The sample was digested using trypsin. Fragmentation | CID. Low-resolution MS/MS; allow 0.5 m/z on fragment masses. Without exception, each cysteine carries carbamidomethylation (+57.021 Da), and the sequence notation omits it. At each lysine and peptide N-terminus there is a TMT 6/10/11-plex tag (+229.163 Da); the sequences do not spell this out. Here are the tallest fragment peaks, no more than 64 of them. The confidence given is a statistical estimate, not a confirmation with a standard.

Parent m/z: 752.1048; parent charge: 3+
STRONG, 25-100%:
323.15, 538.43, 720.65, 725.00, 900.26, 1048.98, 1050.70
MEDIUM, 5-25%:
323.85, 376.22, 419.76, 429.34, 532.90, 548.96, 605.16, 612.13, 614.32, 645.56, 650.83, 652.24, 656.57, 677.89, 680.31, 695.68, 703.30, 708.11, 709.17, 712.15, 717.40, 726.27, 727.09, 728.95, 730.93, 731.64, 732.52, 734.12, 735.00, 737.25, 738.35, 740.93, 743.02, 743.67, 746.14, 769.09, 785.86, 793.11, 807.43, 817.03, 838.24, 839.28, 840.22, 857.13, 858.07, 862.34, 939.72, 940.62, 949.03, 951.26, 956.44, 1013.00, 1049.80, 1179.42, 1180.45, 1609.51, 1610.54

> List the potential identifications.
GGPGGGLIIIDSMPDIRK (confident, 99%)

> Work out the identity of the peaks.
323.15 is y3²⁺ | 376.22 is y1 | 532.90 is b10²⁺ | 538.43 is y7²⁺ | 612.13 is b6 | 652.24 is y9²⁺ | 656.57 is y17³⁺ | 709.17 is y10²⁺ | 725.00 is b7 | 746.14 is p-H2O³⁺ | 838.24 is b8 | 840.22 is y5-NH3 | 857.13 is y5 | 858.07 is y5 M+1 | 939.72 is b17²⁺ | 951.26 is b9 | 1179.42 is b11 | 1180.45 is b11 M+1 | 1609.51 is b15 | 1610.54 is b15 M+1